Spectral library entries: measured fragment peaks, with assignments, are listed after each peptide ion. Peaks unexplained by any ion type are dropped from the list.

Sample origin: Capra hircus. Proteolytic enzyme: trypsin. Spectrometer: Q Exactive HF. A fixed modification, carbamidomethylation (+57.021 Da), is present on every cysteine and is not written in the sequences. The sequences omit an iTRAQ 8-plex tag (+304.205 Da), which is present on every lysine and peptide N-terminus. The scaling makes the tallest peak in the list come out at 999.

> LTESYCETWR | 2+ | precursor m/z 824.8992
Peak: 1231.507, Intensity: 999 (y9)
Peak: 175.119, Intensity: 864 (y1)
Peak: 418.292, Intensity: 646 (b1)
Peak: 1001.415, Intensity: 614 (y7)
Peak: 462.246, Intensity: 452 (y3)
Peak: 159.091, Intensity: 411 (W immonium)
Peak: 1130.458, Intensity: 309 (y8)
Peak: 914.383, Intensity: 239 (y6)
Peak: 344.172, Intensity: 239 (y2-17)
Peak: 136.076, Intensity: 237 (Y immonium)
Peak: 751.322, Intensity: 214 (y5)
Peak: 361.199, Intensity: 214 (y2)
Peak: 133.043, Intensity: 194 (C(cam) immonium)
Peak: 391.128, Intensity: 186 (int(CET))
Peak: 648.382, Intensity: 181 (b3)
Peak: 158.093, Intensity: 164 (y1-17)
Peak: 290.080, Intensity: 163 (int(CE))
Peak: 102.055, Intensity: 162 (E immonium)
Peak: 591.288, Intensity: 152 (y4)
Peak: 735.417, Intensity: 151 (b4)
Peak: 288.135, Intensity: 144 (int(TW))
Peak: 1112.439, Intensity: 132 (y8-18)
Peak: 373.116, Intensity: 127 (int(CET-18))
Peak: 112.087, Intensity: 126 (R-17 immonium)
Peak: 260.140, Intensity: 116 (int(TW-28))
Peak: 445.223, Intensity: 116 (y3-17)
Peak: 501.334, Intensity: 115 (b2-18)
Peak: 717.407, Intensity: 104 (b4-18)
Peak: 898.480, Intensity: 91 (b5)
Peak: 519.340, Intensity: 91 (b2)
Estimated confidence: 0.99

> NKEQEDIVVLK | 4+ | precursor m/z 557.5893
Peak: 676.863, Intensity: 999 (b6(2+))
Peak: 451.314, Intensity: 375 (y1)
Peak: 564.398, Intensity: 202 (y2)
Peak: 419.252, Intensity: 156 (b1)
Peak: 733.404, Intensity: 153 (b7(2+))
Peak: 490.799, Intensity: 152 (b3(2+))
Peak: 102.055, Intensity: 135 (E immonium)
Peak: 426.278, Intensity: 97 (b2(2+))
Peak: 554.828, Intensity: 86 (b4(2+))
Peak: 619.350, Intensity: 80 (b5(2+))
Peak: 663.469, Intensity: 78 (y3)
Peak: 305.209, Intensity: 72 (intact tag)
Peak: 668.351, Intensity: 62 (b6-17(2+))
Peak: 782.937, Intensity: 47 (b8(2+))
Peak: 282.703, Intensity: 25 (y2(2+))
Peak: 101.071, Intensity: 24 (Q immonium)
Peak: 667.860, Intensity: 23 (b6-18(2+))
Estimated confidence: 0.99

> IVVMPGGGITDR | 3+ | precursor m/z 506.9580
Peak: 418.293, Intensity: 999 (b1)
Peak: 517.361, Intensity: 999 (b2)
Peak: 772.396, Intensity: 593 (y8)
Peak: 104.053, Intensity: 593 (M immonium)
Peak: 675.342, Intensity: 593 (y7)
Peak: 175.119, Intensity: 420 (y1)
Peak: 616.430, Intensity: 381 (b3)
Peak: 269.125, Intensity: 185 (int(PGGG))
Peak: 618.322, Intensity: 168 (y6)
Peak: 386.701, Intensity: 123 (y8(2+))
Peak: 155.081, Intensity: 113 (int(PG))
Peak: 390.297, Intensity: 102 (a1)
Peak: 489.367, Intensity: 97 (a2)
Peak: 127.087, Intensity: 78 (int(PG-28))
Peak: 391.195, Intensity: 72 (y3)
Peak: 374.168, Intensity: 72 (y3-17)
Peak: 382.209, Intensity: 70 (int(PGGGI))
Peak: 588.434, Intensity: 70 (a3)
Peak: 212.102, Intensity: 66 (int(PGG))
Peak: 158.092, Intensity: 62 (y1-17)
Peak: 755.373, Intensity: 54 (y8-17)
Peak: 903.436, Intensity: 53 (y9)
Peak: 561.298, Intensity: 51 (y5)
Peak: 273.119, Intensity: 49 (y2-17)
Peak: 112.087, Intensity: 42 (R-17 immonium)
Peak: 658.317, Intensity: 36 (y7-17)
Peak: 217.083, Intensity: 35 (int(TD))
Peak: 754.385, Intensity: 27 (y8-18)
Peak: 504.280, Intensity: 26 (y4)
Peak: 290.147, Intensity: 25 (y2)
Peak: 285.156, Intensity: 23 (int(GGGI))
Peak: 228.135, Intensity: 18 (int(GGI))
Estimated confidence: 0.99

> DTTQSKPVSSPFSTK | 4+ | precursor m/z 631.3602
Peak: 635.363, Intensity: 999 (b6(2+))
Peak: 451.315, Intensity: 505 (y1)
Peak: 639.394, Intensity: 465 (y3)
Peak: 420.235, Intensity: 462 (b1)
Peak: 305.208, Intensity: 352 (intact tag)
Peak: 552.363, Intensity: 239 (y2)
Peak: 521.281, Intensity: 200 (b2)
Peak: 626.358, Intensity: 199 (b6-18(2+))
Peak: 786.463, Intensity: 171 (y4)
Peak: 750.388, Intensity: 152 (b4)
Peak: 622.330, Intensity: 146 (b3)
Peak: 733.426, Intensity: 127 (b8(2+))
Peak: 811.450, Intensity: 119 (b10-18(2+))
Peak: 604.313, Intensity: 116 (b3-18)
Peak: 837.427, Intensity: 115 (b5)
Peak: 442.262, Intensity: 105 (y5(2+))
Peak: 101.071, Intensity: 103 (Q immonium)
Peak: 266.150, Intensity: 98 (int(PVS-18))
Peak: 284.160, Intensity: 92 (int(PVS))
Peak: 883.522, Intensity: 90 (y5)
Peak: 819.406, Intensity: 86 (b5-18)
Peak: 768.445, Intensity: 79 (y4-18)
Peak: 820.443, Intensity: 77 (b10(2+))
Peak: 332.159, Intensity: 75 (int(SPF))
Peak: 809.425, Intensity: 72 (a5)
Estimated confidence: 0.99